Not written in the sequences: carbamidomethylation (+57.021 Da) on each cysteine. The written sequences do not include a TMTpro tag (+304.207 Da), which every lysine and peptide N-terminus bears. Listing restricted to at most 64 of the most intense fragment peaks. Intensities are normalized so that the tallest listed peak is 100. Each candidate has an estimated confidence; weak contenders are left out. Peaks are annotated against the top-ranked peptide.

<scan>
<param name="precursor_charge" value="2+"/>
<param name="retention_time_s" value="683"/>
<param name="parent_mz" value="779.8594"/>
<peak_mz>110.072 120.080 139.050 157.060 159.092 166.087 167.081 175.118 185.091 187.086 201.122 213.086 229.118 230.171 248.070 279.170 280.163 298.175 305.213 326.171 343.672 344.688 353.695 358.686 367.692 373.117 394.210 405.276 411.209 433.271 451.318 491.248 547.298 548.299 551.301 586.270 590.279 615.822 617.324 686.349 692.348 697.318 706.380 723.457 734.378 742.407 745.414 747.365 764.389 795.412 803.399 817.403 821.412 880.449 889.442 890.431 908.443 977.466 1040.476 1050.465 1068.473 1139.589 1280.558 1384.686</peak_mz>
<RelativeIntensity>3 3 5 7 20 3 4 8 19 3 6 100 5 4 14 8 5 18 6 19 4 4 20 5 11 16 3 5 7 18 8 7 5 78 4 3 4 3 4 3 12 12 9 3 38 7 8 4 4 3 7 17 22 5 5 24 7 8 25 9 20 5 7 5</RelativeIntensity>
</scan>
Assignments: 166.09 [y1], 279.17 [y2], 491.25 [y4], 433.27 [b1], 548.30 [b2], 734.38 [b3], 821.41 [b4], 908.44 [b5], 1068.47 [b6], 1280.56 [b8], 803.40 [b4-H2O], 890.43 [b5-H2O], 1050.47 [b6-H2O], 405.28 [a1], 706.38 [a3], 880.45 [a5], 1040.48 [a6], 326.17 [internal PDI], 373.12 [internal CPD], 120.08 [imm F], 159.09 [imm W], 305.21 [intact tag]
Matches: {"QDWSSCPDIF": "99%"}
Modifications: only the fixed ones | Monoisotopic mass: 1557.7094 Da | Precursor error: -3.3 ppm | Cleavages seen: 8 of 9 | Source protein: Oxysterol-binding protein 1 (OSBP, P22059) | Location: 798-807 | Organism: Homo sapiens | Measured neutral mass: 1557.704 Da

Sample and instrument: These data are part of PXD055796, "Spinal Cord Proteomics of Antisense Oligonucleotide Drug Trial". Species sampled: Homo sapiens. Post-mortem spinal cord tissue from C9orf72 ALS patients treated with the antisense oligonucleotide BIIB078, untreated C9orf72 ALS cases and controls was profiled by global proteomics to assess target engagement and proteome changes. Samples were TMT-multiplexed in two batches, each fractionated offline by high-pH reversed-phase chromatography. Conditions of this sample: run type: fraction series; material: spinal cord tissue; extract: high-pH reversed-phase peptide fraction; fraction: 55. Proteolysis was carried out with trypsin. Data were collected with HCD fragmentation on Orbitrap Astral.